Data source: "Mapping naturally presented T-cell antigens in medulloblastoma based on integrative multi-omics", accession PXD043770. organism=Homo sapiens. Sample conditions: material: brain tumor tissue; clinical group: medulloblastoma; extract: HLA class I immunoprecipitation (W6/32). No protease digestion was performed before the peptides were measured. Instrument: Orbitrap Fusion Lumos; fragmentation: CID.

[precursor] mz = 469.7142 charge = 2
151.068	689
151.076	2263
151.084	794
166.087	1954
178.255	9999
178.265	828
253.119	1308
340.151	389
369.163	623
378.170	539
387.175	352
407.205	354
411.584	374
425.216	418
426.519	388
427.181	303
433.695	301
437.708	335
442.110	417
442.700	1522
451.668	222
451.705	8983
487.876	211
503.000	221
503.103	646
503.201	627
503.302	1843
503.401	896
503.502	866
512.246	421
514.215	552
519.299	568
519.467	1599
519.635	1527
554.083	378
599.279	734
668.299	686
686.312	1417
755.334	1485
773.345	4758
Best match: SHSISSSSF
Certainty: 99%
Alternative assignments: n/a
PTMs: none
Elemental formula: C39H59N11O16
Share of listed intensity explained: 30%
Bond coverage: 5 of 8
Precursor neutral mass: 937.414 Da
Residues the ladder does not order: S1-I4
Identified fragments:
151.068	689 ?
151.076	2263 ?
151.084	794 ?
166.087	1954 y1
178.255	9999 ?
178.265	828 ?
253.119	1308 y2
340.151	389 y3
369.163	623 ?
378.170	539 b8-H2O^2
387.175	352 b8^2
407.205	354 b4-H2O
411.584	374 ?
425.216	418 b4
426.519	388 ?
427.181	303 y4
433.695	301 ?
437.708	335 ?
442.110	417 ?
442.700	1522 ?
451.668	222 ?
451.705	8983 ?
487.876	211 ?
503.000	221 ?
503.103	646 ?
503.201	627 ?
503.302	1843 ?
503.401	896 ?
503.502	866 ?
512.246	421 b5
514.215	552 y5
519.299	568 ?
519.467	1599 ?
519.635	1527 ?
554.083	378 ?
599.279	734 b6
668.299	686 b7-H2O
686.312	1417 b7
755.334	1485 b8-H2O
773.345	4758 b8